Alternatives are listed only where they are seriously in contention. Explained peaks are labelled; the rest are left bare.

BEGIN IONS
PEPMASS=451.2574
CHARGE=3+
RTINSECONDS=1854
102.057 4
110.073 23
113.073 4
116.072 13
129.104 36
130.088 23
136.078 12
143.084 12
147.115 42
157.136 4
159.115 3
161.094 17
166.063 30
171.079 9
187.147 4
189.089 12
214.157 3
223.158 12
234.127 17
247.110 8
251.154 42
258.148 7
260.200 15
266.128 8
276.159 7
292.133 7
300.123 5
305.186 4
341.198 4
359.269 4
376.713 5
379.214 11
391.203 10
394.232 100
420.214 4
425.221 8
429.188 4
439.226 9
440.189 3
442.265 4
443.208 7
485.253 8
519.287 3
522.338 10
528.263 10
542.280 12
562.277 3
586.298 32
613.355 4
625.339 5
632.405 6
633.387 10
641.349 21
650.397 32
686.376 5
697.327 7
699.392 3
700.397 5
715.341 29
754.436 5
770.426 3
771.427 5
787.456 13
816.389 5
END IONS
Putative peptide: unassigned
Measured neutral mass: 1350.750 Da

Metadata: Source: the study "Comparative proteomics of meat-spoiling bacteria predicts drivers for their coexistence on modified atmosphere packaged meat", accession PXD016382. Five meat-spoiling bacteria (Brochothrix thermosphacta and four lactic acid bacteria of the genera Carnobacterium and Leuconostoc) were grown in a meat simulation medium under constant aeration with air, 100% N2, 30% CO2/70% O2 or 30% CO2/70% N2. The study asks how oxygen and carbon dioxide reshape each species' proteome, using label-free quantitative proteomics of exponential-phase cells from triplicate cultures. Sample conditions: material: bacterial cells; medium: meat simulation medium; time: exponential growth phase. Peptides were generated by digestion with trypsin. Precursors were fragmented using HCD; instrument: Q Exactive HF-X.